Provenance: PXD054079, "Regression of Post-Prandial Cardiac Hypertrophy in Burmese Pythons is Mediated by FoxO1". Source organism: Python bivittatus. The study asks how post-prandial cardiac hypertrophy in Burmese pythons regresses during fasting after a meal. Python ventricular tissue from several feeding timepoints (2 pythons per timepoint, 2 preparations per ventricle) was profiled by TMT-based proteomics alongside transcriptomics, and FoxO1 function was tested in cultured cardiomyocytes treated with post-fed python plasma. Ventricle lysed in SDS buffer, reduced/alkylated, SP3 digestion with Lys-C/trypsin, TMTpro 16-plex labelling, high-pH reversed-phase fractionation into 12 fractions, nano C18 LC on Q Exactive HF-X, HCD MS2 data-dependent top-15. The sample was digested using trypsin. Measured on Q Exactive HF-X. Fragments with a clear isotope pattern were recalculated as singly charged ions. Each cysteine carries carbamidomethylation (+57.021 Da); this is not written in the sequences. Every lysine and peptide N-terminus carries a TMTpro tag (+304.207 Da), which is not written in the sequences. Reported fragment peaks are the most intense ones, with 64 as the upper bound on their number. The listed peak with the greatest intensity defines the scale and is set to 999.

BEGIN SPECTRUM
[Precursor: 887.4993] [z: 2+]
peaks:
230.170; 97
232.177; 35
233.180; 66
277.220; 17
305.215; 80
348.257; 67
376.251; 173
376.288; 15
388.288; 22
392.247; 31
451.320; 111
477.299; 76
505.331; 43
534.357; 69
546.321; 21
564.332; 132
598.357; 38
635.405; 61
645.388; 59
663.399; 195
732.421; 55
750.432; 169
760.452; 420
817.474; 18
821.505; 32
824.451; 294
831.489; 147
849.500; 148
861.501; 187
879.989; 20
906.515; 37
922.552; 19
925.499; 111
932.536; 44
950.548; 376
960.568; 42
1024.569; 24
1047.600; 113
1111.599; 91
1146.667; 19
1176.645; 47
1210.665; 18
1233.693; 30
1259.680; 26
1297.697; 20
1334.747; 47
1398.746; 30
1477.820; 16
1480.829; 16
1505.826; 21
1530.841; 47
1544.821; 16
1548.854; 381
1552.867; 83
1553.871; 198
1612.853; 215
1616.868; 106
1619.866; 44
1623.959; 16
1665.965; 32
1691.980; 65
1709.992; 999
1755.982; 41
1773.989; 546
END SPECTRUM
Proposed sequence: ATSVSVTPEM[+15.9949]K [confident]
Modifications: oxidation on M10; Chemical formula: C64[13C]14H134N14[15N]4O25S; Error: +0.1 ppm; Species: Python bivittatus; Observed mass: 1772.984 Da
Matched peaks:
451.32: y1
598.36: y2
824.45: y4
925.50: y5
1024.57: y6
1111.60: y7
1210.67: y8
1297.70: y9
1398.75: y10
376.25: b1
477.30: b2
564.33: b3
663.40: b4
750.43: b5
849.50: b6
950.55: b7
1047.60: b8
1176.65: b9
534.36: y2-CH4SO
760.45: y4-CH4SO
861.50: y5-CH4SO
960.57: y6-CH4SO
1146.67: y8-CH4SO
1233.69: y9-CH4SO
1334.75: y10-CH4SO
546.32: b3-H2O
645.39: b4-H2O
732.42: b5-H2O
831.49: b6-H2O
932.54: b7-H2O
1259.68: b10-CH4SO
348.26: a1
635.41: a4
821.51: a6
922.55: a7
1773.99: p
305.22: intact tag